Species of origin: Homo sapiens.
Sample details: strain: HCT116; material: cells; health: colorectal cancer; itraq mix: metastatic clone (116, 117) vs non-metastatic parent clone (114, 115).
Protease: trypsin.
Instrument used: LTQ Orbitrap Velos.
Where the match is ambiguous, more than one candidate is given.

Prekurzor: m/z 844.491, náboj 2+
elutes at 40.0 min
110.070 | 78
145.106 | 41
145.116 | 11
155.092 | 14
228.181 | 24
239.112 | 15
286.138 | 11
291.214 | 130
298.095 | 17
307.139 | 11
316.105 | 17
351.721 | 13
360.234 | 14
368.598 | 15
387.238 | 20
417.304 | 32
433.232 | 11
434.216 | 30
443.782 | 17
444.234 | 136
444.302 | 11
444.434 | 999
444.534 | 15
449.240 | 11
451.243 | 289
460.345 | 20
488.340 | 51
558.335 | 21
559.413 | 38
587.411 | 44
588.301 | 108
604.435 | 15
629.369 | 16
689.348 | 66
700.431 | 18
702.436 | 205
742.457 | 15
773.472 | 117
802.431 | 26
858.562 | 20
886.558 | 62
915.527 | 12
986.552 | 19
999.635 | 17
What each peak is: 291.214 = y1, 451.243 = y2, 588.301 = y3, 689.348 = y4, 802.431 = y5, 986.552 = y7, 417.304 = b1, 488.340 = b2, 587.411 = b3, 702.436 = b4, 773.472 = b5, 387.238 = b5^2, 886.558 = b6, 443.782 = b6^2, 999.635 = b7, 433.232 = y2-18, 434.216 = y2-17, 460.345 = a2, 559.413 = a3, 858.562 = a6, 239.112 = int. TH, 286.138 = int. AVD, 298.095 = int. HC(+57.02), 110.070 = immonium H, 145.106 = cleaved tag
Peptide matches:
  (+144.10)-K(+144.10)AVDALLTHC(+57.02)K(+144.10) (0.99)
Calculated mass: 1686.9816 Da
Cleavages seen: 10 of 10
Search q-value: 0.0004
Protein: Ribosomal L1 domain-containing protein 1 (RSL1D1, O76021)
Residues: 38-48
Measured neutral mass: 1686.967 Da
Order not shown by the fragments: none